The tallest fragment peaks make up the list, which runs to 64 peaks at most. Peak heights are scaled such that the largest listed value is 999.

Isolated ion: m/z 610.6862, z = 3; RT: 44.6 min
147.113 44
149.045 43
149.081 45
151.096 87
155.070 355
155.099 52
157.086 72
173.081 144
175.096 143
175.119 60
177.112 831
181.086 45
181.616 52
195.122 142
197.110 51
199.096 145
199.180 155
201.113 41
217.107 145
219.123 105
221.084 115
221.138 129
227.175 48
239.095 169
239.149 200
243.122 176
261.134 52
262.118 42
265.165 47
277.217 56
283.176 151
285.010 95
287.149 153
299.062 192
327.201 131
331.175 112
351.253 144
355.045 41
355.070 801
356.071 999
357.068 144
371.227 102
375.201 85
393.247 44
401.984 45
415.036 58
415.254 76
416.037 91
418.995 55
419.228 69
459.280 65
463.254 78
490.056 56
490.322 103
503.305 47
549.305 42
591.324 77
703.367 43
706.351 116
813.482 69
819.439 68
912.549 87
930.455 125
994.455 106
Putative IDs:
1) [+57.0215]-TLVKNSIVVIDATPFR (doubtful)
Measured neutral mass: 1829.037 Da
Explained peaks: 175.119 = y1 +R, 591.324 = y5, 706.351 = y6 +D, 819.439 = y7 +I, 371.227 = b3 +[+57.0215]-TLV, 813.482 = b7, 912.549 = b8 +V

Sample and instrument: The sample analysed here came from Drosophila melanogaster. Experimental condition: material: ovary; extract: streptavidin-enriched biotinylated peptides. Digestion enzyme: trypsin. Acquisition details: instrument Orbitrap Eclipse, fragmentation HCD.